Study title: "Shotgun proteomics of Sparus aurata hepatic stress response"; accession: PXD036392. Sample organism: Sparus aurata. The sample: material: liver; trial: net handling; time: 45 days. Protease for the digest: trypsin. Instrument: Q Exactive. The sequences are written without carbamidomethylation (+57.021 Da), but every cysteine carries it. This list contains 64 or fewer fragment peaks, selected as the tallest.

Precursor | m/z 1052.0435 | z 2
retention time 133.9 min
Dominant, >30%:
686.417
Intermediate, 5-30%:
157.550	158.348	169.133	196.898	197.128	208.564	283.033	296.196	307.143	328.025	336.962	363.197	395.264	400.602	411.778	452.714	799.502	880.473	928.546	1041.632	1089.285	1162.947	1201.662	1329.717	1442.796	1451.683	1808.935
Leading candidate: SSVSGDQLQCLEIPILSTR
Match confidence: 90%
Not ruled out: none found
Chemical formula: C88H151N25O32S; Monoisotopic mass: 2102.0678 Da; Precursor error: +2.2 ppm; Explained intensity: 54%; Bonds covered: 8 of 18; Residues whose order the peaks leave open: S1-Q7, P14-L16, S17-R19
Peak annotations: 686.42 -> y6; 799.50 -> y7; 1201.66 -> y10; 1329.72 -> y11; 1041.63 -> y9; 363.20 -> y3; 928.55 -> y8; 1442.80 -> y12